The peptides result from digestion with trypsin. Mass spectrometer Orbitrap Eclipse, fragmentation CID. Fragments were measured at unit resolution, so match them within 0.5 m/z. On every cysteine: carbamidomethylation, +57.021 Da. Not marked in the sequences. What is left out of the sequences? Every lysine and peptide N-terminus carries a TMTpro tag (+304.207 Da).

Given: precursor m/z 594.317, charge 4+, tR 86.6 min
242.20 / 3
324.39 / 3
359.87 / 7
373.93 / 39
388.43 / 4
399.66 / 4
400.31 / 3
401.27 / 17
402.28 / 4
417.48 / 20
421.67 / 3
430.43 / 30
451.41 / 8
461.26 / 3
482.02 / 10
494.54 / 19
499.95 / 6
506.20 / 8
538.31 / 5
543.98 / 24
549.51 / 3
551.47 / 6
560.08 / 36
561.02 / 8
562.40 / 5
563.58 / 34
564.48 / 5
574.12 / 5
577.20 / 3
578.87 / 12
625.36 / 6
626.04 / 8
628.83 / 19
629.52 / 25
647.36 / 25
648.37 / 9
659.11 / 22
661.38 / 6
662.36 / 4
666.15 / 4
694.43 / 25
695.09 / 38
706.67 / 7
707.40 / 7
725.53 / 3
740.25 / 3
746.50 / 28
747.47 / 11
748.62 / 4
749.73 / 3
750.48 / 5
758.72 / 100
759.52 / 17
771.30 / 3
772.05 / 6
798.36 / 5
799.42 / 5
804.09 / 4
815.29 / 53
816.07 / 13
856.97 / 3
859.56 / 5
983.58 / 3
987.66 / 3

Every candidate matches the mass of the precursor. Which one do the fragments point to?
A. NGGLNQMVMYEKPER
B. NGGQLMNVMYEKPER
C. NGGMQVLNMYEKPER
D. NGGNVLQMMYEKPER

D

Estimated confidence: near certain
Annotation: 373.93 -> b5++; 401.27 -> y3+; 402.28 -> y3+ isotope; 417.48 -> y4++; 430.43 -> b6++; 482.02 -> y5++; 494.54 -> b7++; 506.20 -> y9+++; 543.98 -> y10+++; 560.08 -> b8++; 563.58 -> y6++; 628.83 -> y7++; 647.36 -> b4+; 648.37 -> b4+ isotope; 694.43 -> y8++; 746.50 -> b5+; 747.47 -> b5+ isotope; 758.72 -> y9++; 815.29 -> y10++; 859.56 -> b6+